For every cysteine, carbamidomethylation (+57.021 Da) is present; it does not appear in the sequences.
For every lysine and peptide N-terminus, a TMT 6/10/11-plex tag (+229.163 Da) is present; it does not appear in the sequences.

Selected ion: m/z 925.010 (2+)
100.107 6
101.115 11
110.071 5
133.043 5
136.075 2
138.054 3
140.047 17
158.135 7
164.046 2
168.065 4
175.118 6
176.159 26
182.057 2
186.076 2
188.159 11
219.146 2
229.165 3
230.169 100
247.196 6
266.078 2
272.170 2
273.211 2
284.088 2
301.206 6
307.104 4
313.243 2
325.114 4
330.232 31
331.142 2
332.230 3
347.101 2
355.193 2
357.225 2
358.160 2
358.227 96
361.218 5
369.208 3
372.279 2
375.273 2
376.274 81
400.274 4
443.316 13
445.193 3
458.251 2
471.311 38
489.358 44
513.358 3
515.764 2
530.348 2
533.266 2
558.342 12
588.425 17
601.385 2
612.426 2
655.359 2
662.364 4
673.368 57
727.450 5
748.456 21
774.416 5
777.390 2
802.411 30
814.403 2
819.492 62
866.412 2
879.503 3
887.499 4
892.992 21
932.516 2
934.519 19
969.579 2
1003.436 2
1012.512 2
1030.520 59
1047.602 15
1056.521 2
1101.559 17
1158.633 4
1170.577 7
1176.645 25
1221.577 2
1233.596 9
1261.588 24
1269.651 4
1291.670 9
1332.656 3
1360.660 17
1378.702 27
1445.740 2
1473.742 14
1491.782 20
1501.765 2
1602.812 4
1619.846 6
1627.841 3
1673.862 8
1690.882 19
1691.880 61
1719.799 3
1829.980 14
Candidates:
1) QISDELDACVLK - firm
Calculated mass: 1848.0068 Da; Matched intensity: 72%; Backbone bonds with an ion: 11 of 11; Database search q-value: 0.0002; Protein: COMM domain-containing protein (NEMVEDRAFT_v1g182498, A7RVQ2); Protein positions: 77-88; Taxon: Nematostella vectensis; Neutral mass: 1848.005 Da; Stretches of unproven order: none
Peak identities:
376.274	y1 +K
489.358	y2 +L
588.425	y3 +V
748.456	y4 +C
819.492	y5 +A
934.519	y6 +D
1047.602	y7 +L
1176.645	y8 +E
1291.670	y9 +D
1378.702	y10 +S
1491.782	y11 +I
358.227	b1 +Q
471.311	b2 +I
558.342	b3 +S
673.368	b4 +D
802.411	b5 +E
1030.520	b7 +LD
1101.559	b8 +A
1261.588	b9 +C
1360.660	b10 +V
1473.742	b11 +L
1158.633	y8-H2O
655.359	b4-H2O
1012.512	b7-H2O
330.232	a1
443.316	a2
530.348	a3
774.416	a5
1233.596	a9
1332.656	a10
1445.740	a11
331.142	int. ACV
347.101	int. DAC
358.160	int. DEL
445.193	int. ISDE
133.043	immonium C(cam)
230.169	intact tag

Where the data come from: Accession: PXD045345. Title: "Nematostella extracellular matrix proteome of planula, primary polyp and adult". The sample was taken from Nematostella vectensis. Conditions of this sample: material: decellularized mesoglea (extracellular matrix). The peptides result from digestion with trypsin. MS instrument: Q Exactive.